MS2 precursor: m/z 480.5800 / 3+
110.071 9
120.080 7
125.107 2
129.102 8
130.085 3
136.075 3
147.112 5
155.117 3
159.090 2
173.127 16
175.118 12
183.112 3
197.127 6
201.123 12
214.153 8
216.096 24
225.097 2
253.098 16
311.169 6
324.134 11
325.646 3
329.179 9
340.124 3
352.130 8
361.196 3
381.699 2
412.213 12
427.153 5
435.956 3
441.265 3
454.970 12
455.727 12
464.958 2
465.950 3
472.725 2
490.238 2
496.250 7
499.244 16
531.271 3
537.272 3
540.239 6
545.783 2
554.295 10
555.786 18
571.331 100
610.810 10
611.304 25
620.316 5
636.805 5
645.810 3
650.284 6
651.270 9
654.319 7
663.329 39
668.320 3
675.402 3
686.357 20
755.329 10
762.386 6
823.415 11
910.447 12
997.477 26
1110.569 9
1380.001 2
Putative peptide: LSQLSSHDPLWR at M+1 (strong, 90%)
PTMs: none; Formula: C64H99N19O19; Intensity explained: 69%; From protein: F-box only protein 3 (FBXO3, Q9UK99); Protein positions: 43-54; Precursor neutral mass: 1438.718 Da (M+1 peak)
What each peak is: y1+ 175.12 | y2+ 361.20 | y4+ 571.33 | y5+ 686.36 | y6+ 823.42 | y6++ 412.21 | y7+ 910.45 | y7++ 455.73 | y8+ 997.48 | y8++ 499.24 | y9+ 1110.57 | y9++ 555.79 | y11++ 663.33 | b2+ 201.12 | b3+ 329.18 | y8-H2O++ 490.24 | y10-H2O++ 610.81 | y10-NH3++ 611.30 | y11-H2O++ 654.32 | b2-H2O+ 183.11 | b3-H2O+ 311.17 | a2+ 173.13 | int. SQ 216.10 | int. SH 225.10 | int. SHD 340.12 | int. SSHD 427.15 | immonium H 110.07 | immonium W 159.09

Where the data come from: Sample organism: Homo sapiens. The digesting enzyme was trypsin. Precursors were fragmented using HCD.